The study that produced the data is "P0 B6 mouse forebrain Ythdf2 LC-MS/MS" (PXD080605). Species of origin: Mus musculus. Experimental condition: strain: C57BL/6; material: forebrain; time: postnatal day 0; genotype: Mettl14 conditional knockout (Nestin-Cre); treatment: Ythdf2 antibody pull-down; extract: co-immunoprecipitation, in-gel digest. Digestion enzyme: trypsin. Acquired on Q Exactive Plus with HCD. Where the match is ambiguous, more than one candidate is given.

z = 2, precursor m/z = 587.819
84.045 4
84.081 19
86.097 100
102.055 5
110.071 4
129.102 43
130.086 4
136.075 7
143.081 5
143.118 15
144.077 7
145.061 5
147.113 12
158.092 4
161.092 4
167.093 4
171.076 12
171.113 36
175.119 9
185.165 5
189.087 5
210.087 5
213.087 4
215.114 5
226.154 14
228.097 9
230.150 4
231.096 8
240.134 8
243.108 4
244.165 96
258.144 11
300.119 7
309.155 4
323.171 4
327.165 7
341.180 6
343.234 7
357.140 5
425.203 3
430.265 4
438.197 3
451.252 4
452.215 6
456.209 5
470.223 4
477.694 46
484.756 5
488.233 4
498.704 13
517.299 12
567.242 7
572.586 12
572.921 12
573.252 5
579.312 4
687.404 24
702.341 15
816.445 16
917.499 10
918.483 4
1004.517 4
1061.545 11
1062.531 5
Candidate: LGSTEVASSVPK - confident, 99%
PTMs: none | Molecular formula: C50H87N13O19 | Calculated mass: 1173.6241 Da | Explained intensity: 68% | Bonds covered: 10 of 11 | From protein: YTH domain-containing family protein 2 (Ythdf2, Q91YT7) | Position in protein: 194-205 | Precursor neutral mass: 1173.623 Da | Order taken from the database: V6-A7
Peaks accounted for:
| m/z | ion |
|---|---|
| 147.113 | y1 |
| 244.165 | y2 |
| 343.234 | y3 |
| 430.265 | y4 |
| 517.299 | y5 |
| 687.404 | y7 |
| 816.445 | y8 |
| 917.499 | y9 |
| 1004.517 | y10 |
| 1061.545 | y11 |
| 171.113 | b2 |
| 258.144 | b3 |
| 488.233 | b5 |
| 129.102 | y1-H2O |
| 130.086 | y1-NH3 |
| 226.154 | y2-H2O |
| 240.134 | b3-H2O |
| 341.180 | b4-H2O |
| 470.223 | b5-H2O |
| 143.118 | a2 |
| 230.150 | a3 |
| 145.061 | int. GS |
| 161.092 | int. ST-CO |
| 171.076 | int. ST-H2O |
| 189.087 | int. ST |
| 213.087 | int. TE-H2O |
| 231.096 | int. TE |
| 84.045 | imm E-H2O |
| 84.081 | imm K-NH3 |
| 86.097 | imm L/I |
| 102.055 | imm E |